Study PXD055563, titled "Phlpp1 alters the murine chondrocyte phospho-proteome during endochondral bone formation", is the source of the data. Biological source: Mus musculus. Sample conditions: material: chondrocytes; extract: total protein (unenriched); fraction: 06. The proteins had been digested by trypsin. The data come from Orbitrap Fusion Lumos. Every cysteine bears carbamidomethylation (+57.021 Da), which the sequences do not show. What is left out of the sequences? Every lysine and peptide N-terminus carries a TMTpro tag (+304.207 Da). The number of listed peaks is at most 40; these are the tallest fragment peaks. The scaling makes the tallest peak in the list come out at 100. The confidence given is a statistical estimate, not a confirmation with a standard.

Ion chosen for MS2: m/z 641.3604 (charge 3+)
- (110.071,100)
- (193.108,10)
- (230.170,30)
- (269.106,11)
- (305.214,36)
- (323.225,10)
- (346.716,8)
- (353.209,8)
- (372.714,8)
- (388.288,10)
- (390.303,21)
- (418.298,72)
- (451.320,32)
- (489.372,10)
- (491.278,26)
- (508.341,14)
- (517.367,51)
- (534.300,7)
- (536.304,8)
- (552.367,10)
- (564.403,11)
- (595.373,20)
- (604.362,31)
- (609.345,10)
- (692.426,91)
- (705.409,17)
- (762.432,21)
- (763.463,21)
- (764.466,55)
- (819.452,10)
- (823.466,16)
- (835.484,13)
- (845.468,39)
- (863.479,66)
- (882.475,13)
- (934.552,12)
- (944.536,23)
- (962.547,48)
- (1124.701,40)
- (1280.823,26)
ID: GEITGTVHMPSGK 0.99
Modifications: only the fixed ones; Chemical formula: C71[13C]14H142N18[15N]4O25S; Error: +0.3 ppm; Explained intensity: 59%
Peak annotations:
| m/z | ion |
|---|---|
| 110.071 | H immonium |
| 269.106 | internal-HM |
| 305.214 | whole tag |
| 346.716 | y4^2+ |
| 451.320 | y1 |
| 491.278 | b2 |
| 508.341 | y2 |
| 595.373 | y3 |
| 604.362 | b3 |
| 692.426 | y4 |
| 705.409 | b4 |
| 762.432 | b5 |
| 823.466 | y5 |
| 835.484 | a6 |
| 845.468 | b6-H2O |
| 863.479 | b6 |
| 934.552 | a7 |
| 944.536 | b7-H2O |
| 962.547 | b7 |